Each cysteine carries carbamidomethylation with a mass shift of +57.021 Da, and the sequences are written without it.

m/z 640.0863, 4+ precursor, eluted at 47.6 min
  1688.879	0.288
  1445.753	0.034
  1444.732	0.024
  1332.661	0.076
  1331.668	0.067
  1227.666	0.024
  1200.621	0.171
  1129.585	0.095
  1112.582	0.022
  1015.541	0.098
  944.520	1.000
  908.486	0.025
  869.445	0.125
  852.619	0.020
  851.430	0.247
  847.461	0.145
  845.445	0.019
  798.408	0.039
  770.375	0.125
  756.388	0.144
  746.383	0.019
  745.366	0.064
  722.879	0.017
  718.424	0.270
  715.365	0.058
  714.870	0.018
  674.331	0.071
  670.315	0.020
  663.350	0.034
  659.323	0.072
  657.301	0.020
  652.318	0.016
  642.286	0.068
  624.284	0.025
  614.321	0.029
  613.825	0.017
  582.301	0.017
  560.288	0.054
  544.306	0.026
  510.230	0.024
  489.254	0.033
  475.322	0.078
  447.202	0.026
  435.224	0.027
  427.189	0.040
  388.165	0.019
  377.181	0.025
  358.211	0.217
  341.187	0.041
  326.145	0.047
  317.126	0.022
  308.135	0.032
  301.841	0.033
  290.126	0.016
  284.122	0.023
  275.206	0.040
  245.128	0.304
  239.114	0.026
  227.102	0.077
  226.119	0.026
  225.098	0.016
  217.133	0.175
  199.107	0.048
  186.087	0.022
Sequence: TSHTTNKVPFIMANAPEGWSLKK [99%]
PTMs: none
Chemical formula: C115H181N31O33S
Error: +0.1 ppm
Matched intensity: 85%
Bonds covered: 15 of 22
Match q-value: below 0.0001
Protein: 2,3-bisphosphoglycerate-independent phosphoglycerate mutase (SMACR_03693, A0A8S9A4J1)
Position in protein: 464-486
Neutral mass: 2556.316 Da
Residues whose order the peaks leave open: T1-H3, T5-N6, P9-F10, G18-W19, S20-L21
Peak labels: internal AN (186.087), internal PE-CO (199.107), internal PF-CO (217.133), internal SH (225.098), internal PE (227.102), internal HT (239.114), internal PF (245.128), y2 (275.206), internal PEG (284.122), b3-H2O (308.135), internal MAN (317.126), b3 (326.145), internal PFI (358.211), b7-NH3++ (377.181), internal MANA (388.165), b4 (427.189), b8++ (435.224), y4 (475.322), internal PFIM (489.254), b5-H2O (510.230), internal PFIMA (560.288), b11++ (613.825), b6 (642.286), internal PEGWSL (670.315), internal PFIMAN (674.331), b13++ (714.870), y6 (718.424), y13++ (722.879), b7 (770.375), b15-H2O++ (798.408), y7 (847.461), b8-H2O (851.430), b8 (869.445), y8 (944.520), y9 (1015.541), y10-NH3 (1112.582), y10 (1129.585), y11 (1200.621), y12 (1331.668), y12 isotope (1332.661), y13 (1444.732), y15 (1688.879)

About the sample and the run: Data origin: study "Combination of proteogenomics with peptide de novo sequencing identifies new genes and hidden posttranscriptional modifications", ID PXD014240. The biological material was derived from Sordaria macrospora. Sample details: strain: R19027 (wild type); genotype: wild type; genome: PRJNA391581; material: mycelium; time: 7 days; medium: BMM liquid medium; method: trypsin digestion, pH 8. Proteins were digested with trypsin.